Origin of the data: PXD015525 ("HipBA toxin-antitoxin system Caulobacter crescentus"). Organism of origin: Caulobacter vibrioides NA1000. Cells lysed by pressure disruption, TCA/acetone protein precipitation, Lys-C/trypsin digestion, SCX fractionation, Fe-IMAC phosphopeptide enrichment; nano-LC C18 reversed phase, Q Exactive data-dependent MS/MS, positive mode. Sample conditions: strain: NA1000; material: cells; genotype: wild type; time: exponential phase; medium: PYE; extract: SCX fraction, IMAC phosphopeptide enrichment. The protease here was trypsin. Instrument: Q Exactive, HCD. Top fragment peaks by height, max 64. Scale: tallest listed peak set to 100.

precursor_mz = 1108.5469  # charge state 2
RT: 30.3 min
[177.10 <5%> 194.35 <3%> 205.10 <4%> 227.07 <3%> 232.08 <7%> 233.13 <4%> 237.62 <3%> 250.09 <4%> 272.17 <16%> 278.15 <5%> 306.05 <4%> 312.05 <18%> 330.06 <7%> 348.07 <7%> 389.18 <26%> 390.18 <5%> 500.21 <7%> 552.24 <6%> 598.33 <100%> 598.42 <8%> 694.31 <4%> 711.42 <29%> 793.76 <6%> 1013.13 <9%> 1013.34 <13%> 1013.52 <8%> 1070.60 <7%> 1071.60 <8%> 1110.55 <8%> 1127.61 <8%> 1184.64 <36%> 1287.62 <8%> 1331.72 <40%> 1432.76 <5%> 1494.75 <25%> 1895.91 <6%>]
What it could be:
#1 GFEPYQYFGGPYVIPTQPR (very strong, 99%)
Modified residues: none
Theoretical neutral mass: 2215.0738 Da
Precursor mass error: +2.4 ppm
Matched intensity: 62%
Bonds covered: 9 of 18
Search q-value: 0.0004
Protein's organism: Caulobacter vibrioides
Observed mass: 2215.079 Da
Assigned peaks: 177.10 a2 | 205.10 b2 | 272.17 y2 | 552.24 internal PYQY | 598.33 y5 | 711.42 y6 | 1070.60 y9 | 1071.60 y9 isotope | 1127.61 y10 | 1184.64 y11 | 1331.72 y12 | 1494.75 y13